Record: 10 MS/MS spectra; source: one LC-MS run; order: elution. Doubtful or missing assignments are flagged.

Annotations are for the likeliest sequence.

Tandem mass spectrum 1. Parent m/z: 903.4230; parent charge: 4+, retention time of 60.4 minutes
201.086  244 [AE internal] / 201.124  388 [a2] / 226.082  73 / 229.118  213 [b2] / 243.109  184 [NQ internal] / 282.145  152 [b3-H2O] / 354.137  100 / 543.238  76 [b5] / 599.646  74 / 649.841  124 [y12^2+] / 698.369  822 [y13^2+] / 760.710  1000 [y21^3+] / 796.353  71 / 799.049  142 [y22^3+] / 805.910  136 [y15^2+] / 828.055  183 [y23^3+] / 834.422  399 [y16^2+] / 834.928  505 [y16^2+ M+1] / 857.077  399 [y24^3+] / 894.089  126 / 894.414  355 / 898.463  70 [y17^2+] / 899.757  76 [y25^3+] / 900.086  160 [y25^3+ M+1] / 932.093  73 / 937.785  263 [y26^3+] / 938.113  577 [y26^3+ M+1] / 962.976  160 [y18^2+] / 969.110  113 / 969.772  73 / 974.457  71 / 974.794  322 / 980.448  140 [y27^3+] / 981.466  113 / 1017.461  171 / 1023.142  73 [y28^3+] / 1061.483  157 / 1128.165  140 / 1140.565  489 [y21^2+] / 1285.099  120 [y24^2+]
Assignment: EVAENQQNQSSDPEEEKGSQPPPAAESQSSLRR via the M+1 peak - 0.90
Formula: C145H233N47O61

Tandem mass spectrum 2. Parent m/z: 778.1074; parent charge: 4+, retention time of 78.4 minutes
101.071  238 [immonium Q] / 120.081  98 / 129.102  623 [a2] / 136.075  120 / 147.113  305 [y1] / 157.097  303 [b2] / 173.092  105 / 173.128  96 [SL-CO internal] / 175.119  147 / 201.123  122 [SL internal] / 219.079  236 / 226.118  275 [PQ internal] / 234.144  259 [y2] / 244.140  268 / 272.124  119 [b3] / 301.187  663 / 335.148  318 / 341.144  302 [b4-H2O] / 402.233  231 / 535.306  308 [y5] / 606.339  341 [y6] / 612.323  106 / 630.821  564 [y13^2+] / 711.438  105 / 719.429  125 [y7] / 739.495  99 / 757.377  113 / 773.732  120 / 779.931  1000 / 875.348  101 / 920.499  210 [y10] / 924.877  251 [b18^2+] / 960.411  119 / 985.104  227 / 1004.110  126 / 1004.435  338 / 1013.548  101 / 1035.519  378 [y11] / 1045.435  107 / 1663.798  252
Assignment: VGDSDGSSNLDGKKEDEDPQDGGSLASTLSK via the M+1 peak - 0.85
Formula: C124H202N36O57

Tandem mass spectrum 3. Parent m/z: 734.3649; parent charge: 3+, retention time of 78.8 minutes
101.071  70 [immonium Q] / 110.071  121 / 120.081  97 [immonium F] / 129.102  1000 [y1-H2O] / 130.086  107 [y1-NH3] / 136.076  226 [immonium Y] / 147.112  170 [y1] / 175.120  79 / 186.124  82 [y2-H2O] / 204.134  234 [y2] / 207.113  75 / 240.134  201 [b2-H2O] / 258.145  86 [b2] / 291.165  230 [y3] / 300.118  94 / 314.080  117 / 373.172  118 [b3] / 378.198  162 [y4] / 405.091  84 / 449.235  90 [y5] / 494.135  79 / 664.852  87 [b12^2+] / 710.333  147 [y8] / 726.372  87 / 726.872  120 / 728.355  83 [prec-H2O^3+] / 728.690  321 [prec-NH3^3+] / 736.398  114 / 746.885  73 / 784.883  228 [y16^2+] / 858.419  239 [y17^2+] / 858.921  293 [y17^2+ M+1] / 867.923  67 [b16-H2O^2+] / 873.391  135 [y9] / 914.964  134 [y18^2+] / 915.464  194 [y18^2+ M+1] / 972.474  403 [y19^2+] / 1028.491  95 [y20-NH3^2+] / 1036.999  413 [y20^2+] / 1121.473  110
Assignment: KEDLFGRPSQGLYSSSASSGK - 0.99
Formula: C94H149N27O34

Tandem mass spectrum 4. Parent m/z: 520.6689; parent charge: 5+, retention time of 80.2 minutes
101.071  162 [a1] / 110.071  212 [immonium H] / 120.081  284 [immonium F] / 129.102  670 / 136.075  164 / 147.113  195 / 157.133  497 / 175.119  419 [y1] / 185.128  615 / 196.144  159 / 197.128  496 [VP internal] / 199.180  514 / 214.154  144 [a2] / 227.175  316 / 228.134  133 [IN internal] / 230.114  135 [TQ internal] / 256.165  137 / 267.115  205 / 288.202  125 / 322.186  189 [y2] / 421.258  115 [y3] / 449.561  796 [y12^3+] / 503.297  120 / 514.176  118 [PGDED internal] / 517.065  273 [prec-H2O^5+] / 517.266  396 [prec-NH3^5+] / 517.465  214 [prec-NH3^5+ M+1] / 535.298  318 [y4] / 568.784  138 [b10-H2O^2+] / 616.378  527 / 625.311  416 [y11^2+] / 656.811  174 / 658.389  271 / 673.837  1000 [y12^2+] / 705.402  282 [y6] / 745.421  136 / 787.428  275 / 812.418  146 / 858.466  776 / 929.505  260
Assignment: QLTQTTHTDKVPGDEDKGINVFR - 0.90
Formula: C111H179N33O39

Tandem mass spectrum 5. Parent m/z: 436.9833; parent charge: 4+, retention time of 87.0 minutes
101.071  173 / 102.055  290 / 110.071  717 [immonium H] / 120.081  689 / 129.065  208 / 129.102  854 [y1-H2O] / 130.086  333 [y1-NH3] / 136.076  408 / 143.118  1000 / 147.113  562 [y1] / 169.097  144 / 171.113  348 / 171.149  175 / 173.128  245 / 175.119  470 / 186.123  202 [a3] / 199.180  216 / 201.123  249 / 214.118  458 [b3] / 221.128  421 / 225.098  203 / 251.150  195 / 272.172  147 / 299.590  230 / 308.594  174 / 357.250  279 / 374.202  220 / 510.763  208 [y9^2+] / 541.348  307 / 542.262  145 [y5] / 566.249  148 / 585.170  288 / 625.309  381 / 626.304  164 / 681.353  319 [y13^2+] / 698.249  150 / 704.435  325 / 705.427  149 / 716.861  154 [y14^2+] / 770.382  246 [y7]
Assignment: GGVVAGNVAHILDSNHGK - 0.90
Formula: C74H121N25O24

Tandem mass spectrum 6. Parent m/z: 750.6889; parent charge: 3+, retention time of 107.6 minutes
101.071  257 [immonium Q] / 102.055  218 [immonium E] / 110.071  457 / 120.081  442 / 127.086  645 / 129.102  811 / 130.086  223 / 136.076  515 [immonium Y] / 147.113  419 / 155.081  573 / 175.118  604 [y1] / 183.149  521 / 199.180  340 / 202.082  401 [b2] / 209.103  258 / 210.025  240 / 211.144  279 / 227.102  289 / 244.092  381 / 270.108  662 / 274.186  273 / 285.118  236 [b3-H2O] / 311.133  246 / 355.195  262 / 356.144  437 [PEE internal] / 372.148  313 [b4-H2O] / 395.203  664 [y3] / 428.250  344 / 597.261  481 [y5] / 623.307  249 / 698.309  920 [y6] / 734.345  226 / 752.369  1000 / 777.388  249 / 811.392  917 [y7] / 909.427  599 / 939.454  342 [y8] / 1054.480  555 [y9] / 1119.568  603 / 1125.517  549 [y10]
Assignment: SNTSPEELGPLAN(+0.98)QLTSDYGR - 0.85
Formula: C94H148N26O38

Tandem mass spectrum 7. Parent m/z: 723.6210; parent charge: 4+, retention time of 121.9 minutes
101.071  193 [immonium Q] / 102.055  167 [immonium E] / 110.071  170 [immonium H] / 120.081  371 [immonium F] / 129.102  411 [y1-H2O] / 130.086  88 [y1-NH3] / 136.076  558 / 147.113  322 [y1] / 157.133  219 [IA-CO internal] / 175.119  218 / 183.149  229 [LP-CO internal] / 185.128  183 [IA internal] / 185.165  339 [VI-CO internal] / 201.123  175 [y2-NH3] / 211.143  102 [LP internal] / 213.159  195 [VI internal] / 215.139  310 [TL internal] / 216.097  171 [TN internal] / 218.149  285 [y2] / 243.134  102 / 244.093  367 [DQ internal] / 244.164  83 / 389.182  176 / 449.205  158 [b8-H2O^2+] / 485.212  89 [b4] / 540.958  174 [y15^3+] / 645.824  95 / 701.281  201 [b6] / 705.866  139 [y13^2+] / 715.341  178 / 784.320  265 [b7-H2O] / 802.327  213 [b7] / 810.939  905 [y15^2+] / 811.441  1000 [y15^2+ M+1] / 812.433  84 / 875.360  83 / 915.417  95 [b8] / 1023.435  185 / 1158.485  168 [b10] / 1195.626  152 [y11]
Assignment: HFAESETLDQLPLTNPEHFGTPVIAK - 0.90
Formula: C131H199N33O41

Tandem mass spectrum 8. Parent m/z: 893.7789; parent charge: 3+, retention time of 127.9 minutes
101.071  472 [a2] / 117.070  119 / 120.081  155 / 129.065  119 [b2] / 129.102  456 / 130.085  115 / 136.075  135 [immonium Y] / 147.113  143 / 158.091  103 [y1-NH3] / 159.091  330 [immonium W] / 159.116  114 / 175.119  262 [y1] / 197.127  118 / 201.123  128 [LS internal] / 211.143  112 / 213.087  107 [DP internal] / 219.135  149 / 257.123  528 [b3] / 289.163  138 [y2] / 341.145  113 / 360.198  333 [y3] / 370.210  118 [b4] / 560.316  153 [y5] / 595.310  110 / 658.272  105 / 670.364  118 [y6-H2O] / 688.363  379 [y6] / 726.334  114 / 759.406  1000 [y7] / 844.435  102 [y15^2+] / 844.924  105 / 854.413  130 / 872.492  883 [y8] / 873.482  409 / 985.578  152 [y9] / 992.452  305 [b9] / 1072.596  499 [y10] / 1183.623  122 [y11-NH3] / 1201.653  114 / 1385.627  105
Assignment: AGQLSYKEDPM(+15.99)GWQSLLAQTVANR - 0.99
Formula: C116H183N33O38S

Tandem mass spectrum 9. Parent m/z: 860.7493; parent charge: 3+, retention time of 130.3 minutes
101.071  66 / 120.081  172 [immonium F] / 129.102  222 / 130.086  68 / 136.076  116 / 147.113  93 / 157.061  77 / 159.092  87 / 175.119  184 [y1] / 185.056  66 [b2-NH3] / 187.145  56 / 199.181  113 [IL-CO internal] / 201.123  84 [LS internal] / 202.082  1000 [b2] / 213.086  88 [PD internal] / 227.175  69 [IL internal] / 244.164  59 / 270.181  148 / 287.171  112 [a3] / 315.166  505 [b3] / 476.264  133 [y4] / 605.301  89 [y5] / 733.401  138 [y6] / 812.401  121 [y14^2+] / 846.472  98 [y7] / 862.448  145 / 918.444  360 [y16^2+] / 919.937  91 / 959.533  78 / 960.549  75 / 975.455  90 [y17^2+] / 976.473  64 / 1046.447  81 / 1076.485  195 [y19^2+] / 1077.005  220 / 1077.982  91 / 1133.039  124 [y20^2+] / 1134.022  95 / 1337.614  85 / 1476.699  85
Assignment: SNILSDNPDFSDEADIIKEGMIR via the M+1 peak - 0.90
Formula: C109H175N29O41S

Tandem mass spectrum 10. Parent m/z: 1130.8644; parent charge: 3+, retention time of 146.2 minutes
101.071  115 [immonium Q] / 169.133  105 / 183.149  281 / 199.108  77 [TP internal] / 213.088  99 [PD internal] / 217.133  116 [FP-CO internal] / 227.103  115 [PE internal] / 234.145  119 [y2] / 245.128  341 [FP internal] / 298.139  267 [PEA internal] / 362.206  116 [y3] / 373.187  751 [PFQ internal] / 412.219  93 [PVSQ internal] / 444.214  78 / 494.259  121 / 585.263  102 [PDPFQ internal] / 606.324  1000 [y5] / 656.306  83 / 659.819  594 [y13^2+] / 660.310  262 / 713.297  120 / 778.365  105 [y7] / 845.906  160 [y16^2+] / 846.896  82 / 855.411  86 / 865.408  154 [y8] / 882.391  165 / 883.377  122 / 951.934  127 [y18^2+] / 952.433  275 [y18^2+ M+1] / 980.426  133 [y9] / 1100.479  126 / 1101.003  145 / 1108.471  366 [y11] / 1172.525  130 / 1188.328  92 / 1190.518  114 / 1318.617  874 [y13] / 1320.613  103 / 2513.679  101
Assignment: STPVSQLGSADFPEAPDPFQPLGADSGDPFQSK via the M+1 peak - 0.70; alternatively STPVSQLGSADFPEAPDPFQ(+0.98)PLGADSGDPFQSK - 0.10; alternatively STPVSQ(+0.98)LGSADFPEAPDPFQPLGADSGDPFQSK - 0.05

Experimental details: The sample analysed here came from Homo sapiens. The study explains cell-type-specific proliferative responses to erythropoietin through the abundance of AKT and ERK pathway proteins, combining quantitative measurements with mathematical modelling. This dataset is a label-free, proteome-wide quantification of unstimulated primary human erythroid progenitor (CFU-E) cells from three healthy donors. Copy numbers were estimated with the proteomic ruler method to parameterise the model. Sample details: strain: primary erythroid progenitor (CFU-E) cells; material: whole cell lysate; clinical group: healthy donor; treatment: unstimulated, growth factor deprived; method: label-free LC-MS/MS, Q Exactive. Proteins were digested with trypsin. MS2 fragmentation method: HCD.